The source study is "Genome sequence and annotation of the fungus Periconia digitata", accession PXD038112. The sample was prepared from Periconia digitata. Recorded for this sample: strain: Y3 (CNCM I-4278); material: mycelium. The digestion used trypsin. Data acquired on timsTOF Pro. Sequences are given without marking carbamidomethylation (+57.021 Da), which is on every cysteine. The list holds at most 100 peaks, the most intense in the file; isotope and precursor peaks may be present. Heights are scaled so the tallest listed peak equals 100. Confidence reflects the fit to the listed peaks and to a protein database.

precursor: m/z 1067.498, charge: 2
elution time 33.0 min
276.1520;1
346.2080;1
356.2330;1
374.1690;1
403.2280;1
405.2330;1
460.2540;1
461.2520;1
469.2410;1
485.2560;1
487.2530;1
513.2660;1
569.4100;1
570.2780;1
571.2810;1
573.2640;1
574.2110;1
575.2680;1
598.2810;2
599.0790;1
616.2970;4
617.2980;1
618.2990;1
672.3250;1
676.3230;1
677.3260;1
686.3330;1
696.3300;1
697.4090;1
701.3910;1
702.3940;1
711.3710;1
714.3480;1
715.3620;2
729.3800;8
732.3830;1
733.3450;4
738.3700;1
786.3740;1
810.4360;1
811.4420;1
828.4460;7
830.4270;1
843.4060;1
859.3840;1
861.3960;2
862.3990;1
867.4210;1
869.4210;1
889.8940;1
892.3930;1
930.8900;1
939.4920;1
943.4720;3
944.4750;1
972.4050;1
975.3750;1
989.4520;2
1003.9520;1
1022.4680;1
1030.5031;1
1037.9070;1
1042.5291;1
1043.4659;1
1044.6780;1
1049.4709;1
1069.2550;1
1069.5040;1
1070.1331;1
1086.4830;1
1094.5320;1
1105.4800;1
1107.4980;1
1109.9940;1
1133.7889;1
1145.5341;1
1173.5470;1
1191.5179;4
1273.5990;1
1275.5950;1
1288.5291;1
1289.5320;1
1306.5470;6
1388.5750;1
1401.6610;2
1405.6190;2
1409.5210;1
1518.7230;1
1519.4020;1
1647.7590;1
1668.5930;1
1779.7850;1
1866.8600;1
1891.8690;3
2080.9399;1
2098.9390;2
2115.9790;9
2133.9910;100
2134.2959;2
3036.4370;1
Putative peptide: ELIMEIVDSDQQGTDGGQAK
Probability correct: 99%
Alternatives: none in contention
PTMs: none
Molecular formula: C87H144N24O36S
Matched intensity: 82%
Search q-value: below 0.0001
From protein: K Homology domain-containing protein (PDIGIT_LOCUS1643, A0A9W4U5N1)
Position in protein: 344-363
Species: Periconia digitata
Precursor neutral mass: 2132.981 Da
Assignments: 346.21 [y3+], 403.23 [y4+], 460.25 [y5+], 575.27 [y6+], 676.32 [y7+], 733.35 [y8+], 861.40 [y9+], 989.45 [y10+], 1191.52 [y12+], 1306.55 [y13+], 1405.62 [y14+], 1518.72 [y15+], 1647.76 [y16+], 889.89 [y17++], 1891.87 [y18+], 487.25 [b4+], 616.30 [b5+], 729.38 [b6+], 828.45 [b7+], 943.47 [b8+], 1030.50 [b9+], 1145.53 [b10+], 1273.60 [b11+], 1401.66 [b12+], 843.41 [y9-H2O+], 1086.48 [y11-H2O+], 1288.53 [y13-H2O+], 1289.53 [y13-NH3+], 1388.58 [y14-NH3+], 469.24 [b4-H2O+], 598.28 [b5-H2O+], 711.37 [b6-H2O+], 810.44 [b7-H2O+], 701.39 [a6+], 2133.99 [p+], 617.30 [b5+ iso1], 618.30 [b5+ iso2], 677.33 [y7+ iso1], 702.39 [a6+ iso1], 811.44 [b7-H2O+ iso1], 862.40 [y9+ iso1], 944.48 [b8+ iso1]